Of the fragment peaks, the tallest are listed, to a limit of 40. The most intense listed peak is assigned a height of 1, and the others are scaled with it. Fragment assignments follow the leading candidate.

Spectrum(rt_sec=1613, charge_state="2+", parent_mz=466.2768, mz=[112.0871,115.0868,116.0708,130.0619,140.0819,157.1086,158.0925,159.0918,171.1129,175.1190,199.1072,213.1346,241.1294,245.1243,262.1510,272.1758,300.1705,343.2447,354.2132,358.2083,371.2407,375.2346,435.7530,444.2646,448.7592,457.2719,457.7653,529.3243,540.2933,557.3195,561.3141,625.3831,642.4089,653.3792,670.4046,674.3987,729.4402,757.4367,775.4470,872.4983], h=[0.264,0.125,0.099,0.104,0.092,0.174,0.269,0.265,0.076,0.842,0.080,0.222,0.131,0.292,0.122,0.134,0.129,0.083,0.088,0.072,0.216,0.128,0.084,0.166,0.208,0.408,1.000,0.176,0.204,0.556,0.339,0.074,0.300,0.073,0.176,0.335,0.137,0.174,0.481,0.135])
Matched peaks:
112.0871,imm(R-17)
157.1086,y1-18
158.0925,y1-17
159.0918,imm(W)
175.1190,y1
241.1294,b2-17
245.1243,y2-17
262.1510,y2
272.1758,internal IW-28
300.1705,internal IW
343.2447,a3
354.2132,b3-17
358.2083,y3-17
371.2407,b3
375.2346,y3
457.2719,parent-18^2
457.7653,parent-17^2
529.3243,a4
540.2933,b4-17
557.3195,b4
561.3141,y4
642.4089,a5
653.3792,b5-17
670.4046,b5
674.3987,y5
729.4402,a6
757.4367,b6
775.4470,y6
First choice: RTIWISR
Confidence: secure
PTMs: none
Molecular formula: C42H70N14O10
Monoisotopic mass: 930.5399 Da
Precursor error: -1.0 ppm
Cleavages seen: 6 of 6
Measured neutral mass: 930.539 Da

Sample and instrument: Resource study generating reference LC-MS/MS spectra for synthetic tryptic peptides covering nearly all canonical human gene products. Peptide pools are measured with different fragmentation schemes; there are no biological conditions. The sample: run type: standard. Frag. method: HCD. These are synthetic peptides, not a digest.